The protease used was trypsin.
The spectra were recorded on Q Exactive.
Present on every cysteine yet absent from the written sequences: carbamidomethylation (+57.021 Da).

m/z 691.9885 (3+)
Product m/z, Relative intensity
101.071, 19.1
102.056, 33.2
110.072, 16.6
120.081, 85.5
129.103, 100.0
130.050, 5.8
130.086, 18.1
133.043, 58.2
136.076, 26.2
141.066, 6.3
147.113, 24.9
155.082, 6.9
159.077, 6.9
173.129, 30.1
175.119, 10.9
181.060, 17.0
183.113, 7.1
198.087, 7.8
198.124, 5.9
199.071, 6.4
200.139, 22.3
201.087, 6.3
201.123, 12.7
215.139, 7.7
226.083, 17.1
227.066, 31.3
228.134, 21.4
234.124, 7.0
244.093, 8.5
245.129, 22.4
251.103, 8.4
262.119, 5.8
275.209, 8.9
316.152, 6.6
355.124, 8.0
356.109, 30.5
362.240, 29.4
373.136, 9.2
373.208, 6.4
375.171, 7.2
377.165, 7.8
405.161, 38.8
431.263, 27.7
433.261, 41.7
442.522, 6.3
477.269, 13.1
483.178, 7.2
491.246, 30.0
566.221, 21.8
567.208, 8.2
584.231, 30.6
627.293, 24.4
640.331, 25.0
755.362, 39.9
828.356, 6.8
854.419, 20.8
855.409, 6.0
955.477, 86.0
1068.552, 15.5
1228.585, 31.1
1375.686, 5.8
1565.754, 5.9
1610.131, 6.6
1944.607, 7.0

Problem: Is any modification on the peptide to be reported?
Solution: No modifications to list.

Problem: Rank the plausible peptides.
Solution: QDEAGTPFCITVDYDSKK
Match probability: 0.99

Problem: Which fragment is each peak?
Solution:
- 101.071: a1
- 102.056: imm. E
- 120.081: imm. F
- 129.103: y1-H2O
- 130.086: y1-NH3
- 133.043: imm. C(cam)
- 136.076: imm. Y
- 141.066: int. GT-H2O
- 147.113: y1
- 159.077: int. GT
- 173.129: int. TV-CO
- 183.113: int. TV-H2O
- 201.087: int. EA
- 201.123: int. TV
- 215.139: int. IT
- 226.083: b2-H2O
- 227.066: b2-NH3
- 244.093: b2
- 245.129: int. PF
- 275.209: y2
- 316.152: int. TVD
- 355.124: b3-H2O
- 356.109: b3-NH3
- 362.240: y3
- 373.136: b3
- 375.171: int. CIT
- 405.161: int. PFC
- 477.269: y4
- 483.178: b5-H2O
- 584.231: b6-H2O
- 640.331: y5
- 755.362: y6
- 828.356: b8-H2O
- 854.419: y7
- 955.477: y8
- 1068.552: y9
- 1228.585: y10

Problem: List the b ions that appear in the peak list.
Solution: b2 and b3.

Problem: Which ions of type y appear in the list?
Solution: y1, y2, y3, y4, y5, y6, y7, y8, y9 and y10.

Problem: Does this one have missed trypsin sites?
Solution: Yes; the enzyme missed 1, after K17.